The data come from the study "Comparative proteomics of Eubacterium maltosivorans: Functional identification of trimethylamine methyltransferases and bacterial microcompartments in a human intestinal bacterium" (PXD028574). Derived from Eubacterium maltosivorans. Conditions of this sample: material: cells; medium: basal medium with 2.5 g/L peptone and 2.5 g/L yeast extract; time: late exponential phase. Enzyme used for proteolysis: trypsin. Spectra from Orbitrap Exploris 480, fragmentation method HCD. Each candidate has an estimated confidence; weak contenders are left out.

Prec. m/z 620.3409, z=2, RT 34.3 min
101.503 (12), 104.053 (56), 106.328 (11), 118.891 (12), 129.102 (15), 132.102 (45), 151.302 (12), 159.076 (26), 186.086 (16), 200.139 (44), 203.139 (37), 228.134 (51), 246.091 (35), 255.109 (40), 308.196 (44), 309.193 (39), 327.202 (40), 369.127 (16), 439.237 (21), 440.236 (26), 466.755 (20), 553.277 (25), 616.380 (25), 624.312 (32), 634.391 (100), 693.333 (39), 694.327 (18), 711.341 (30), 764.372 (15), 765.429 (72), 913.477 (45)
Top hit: QVVPPLMNASAL
Posterior probability: 99%
Calculated mass: 1238.6693 Da | Mass error: -1.6 ppm | Intensity explained: 74% | Backbone bonds with an ion: 6 of 11 | From protein: inorganic diphosphatase (CPZ25_018565, A0A4P9CE84) | Organism: Eubacterium maltosivorans | Observed mass: 1238.667 Da | Residues whose order the peaks leave open: Q1-V2, P4-L6, N8-S10
Peak identities: 104.053 imm M, 132.102 y1, 159.076 int(AS), 186.086 int(NA), 200.139 a2, 203.139 y2, 228.134 b2, 246.091 int(MN), 308.196 int(PPL), 309.193 b3-H2O, 327.202 b3, 439.237 int(PPLM), 553.277 int(PPLMN), 616.380 b6-H2O, 624.312 int(PPLMNA), 634.391 b6, 765.429 b7, 913.477 y9